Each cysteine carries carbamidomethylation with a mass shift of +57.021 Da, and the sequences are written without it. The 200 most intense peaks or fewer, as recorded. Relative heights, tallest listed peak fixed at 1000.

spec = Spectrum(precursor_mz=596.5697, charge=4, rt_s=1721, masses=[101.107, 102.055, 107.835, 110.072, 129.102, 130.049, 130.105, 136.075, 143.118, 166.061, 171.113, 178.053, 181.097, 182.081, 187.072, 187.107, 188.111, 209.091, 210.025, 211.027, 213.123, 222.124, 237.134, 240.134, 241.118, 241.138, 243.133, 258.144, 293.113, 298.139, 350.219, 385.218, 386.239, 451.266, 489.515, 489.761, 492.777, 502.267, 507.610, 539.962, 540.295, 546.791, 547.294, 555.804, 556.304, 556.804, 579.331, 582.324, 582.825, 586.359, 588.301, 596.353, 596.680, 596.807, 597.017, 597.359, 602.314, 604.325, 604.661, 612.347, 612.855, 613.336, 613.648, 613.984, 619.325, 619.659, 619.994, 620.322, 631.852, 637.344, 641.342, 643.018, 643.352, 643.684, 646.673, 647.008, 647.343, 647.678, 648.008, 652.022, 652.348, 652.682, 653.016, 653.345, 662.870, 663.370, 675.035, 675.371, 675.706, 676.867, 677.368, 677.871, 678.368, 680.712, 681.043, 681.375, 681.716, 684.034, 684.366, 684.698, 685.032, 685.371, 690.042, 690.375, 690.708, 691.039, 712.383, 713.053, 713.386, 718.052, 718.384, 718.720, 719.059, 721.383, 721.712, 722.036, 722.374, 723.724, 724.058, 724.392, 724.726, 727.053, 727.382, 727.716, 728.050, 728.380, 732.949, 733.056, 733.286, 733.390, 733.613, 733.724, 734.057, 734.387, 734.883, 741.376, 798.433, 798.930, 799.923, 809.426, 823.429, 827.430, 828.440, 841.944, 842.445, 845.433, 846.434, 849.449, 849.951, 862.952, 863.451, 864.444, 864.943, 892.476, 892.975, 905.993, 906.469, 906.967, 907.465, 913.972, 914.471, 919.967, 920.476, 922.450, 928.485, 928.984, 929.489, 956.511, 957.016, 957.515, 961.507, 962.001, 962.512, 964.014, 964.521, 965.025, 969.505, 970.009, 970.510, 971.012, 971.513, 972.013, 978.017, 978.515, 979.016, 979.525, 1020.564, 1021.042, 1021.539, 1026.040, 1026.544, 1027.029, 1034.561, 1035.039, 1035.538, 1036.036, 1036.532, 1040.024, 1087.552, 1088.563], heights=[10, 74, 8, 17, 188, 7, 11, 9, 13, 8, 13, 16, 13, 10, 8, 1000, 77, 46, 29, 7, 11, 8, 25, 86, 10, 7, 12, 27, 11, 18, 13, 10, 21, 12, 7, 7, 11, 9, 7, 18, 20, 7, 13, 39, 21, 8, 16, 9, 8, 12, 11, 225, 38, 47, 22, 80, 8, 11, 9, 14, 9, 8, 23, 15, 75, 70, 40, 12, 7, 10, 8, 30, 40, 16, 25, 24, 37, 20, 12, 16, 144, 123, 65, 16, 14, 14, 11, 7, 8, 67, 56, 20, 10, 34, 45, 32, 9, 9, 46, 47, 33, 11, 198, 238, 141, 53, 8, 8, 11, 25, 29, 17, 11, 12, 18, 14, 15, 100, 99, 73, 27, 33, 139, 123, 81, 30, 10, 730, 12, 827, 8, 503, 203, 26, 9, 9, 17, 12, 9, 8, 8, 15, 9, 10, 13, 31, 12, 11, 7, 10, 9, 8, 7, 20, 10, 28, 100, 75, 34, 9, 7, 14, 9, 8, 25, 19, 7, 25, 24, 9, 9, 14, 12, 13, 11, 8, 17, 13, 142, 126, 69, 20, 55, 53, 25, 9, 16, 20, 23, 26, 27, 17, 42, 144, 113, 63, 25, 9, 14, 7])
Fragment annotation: 187.107 y2 +PA | 827.430 y15^2+ | 258.144 b2 +KE | 386.239 b3 +K | 602.314 b5 +SE | 845.433 b7 +KD | 1087.552 b9 +LE | 928.485 b16^2+ | 619.325 b16^3+ | 978.017 b17^2+ +V | 652.348 b17^3+ | 1034.561 b18^2+ +L | 690.042 b18^3+ | 733.056 b19^3+ +E | 298.139 y3-H2O | 240.134 b2-H2O | 241.118 b2-NH3 | 919.967 b16-NH3^2+ | 969.505 b17-NH3^2+ | 1026.040 b18-NH3^2+ | 101.107 a1 | 187.072 int GE | 243.133 int LE | 102.055 imm(E) | 188.111 y2 isotope | 241.138 b2-H2O isotope | 619.659 b16^3+ isotope | 619.994 b16^3+ 2nd isotope | 620.322 b16^3+ 3rd isotope | 652.682 b17^3+ isotope | 653.016 b17^3+ 2nd isotope | 653.345 b17^3+ 3rd isotope | 690.375 b18^3+ isotope | 690.708 b18^3+ 2nd isotope | 691.039 b18^3+ 3rd isotope | 733.390 b19^3+ isotope | 733.724 b19^3+ 2nd isotope | 734.057 b19^3+ 3rd isotope | 846.434 b7 isotope | 920.476 b16-NH3^2+ isotope | 928.984 b16^2+ isotope | 929.489 b16^2+ 2nd isotope | 970.009 b17-NH3^2+ isotope | 978.515 b17^2+ isotope | 979.016 b17^2+ 2nd isotope | 979.525 b17^2+ 3rd isotope | 1026.544 b18-NH3^2+ isotope | 1088.563 b9 isotope
Peptide call: KEKSEKDLEQRRAAGEVLEPA [strong, 90%]
Modified residues: none
Elemental formula: C100H171N31O36
Bonds covered: 10 of 20
Observed mass: 2382.250 Da
Specificity: one end was not made by the enzyme

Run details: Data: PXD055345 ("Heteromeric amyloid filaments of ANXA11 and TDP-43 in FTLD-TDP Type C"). Sample: Homo sapiens. Recorded for this sample: material: prefrontal cortex, sarkosyl-insoluble filament extract; clinical group: FTLD-TDP type C; extract: sarkosyl-insoluble, chymotrypsin digest; fraction: 1. Enzyme used for proteolysis: chymotrypsin. The instrument in this experiment was Q Exactive Plus; ions were fragmented by HCD.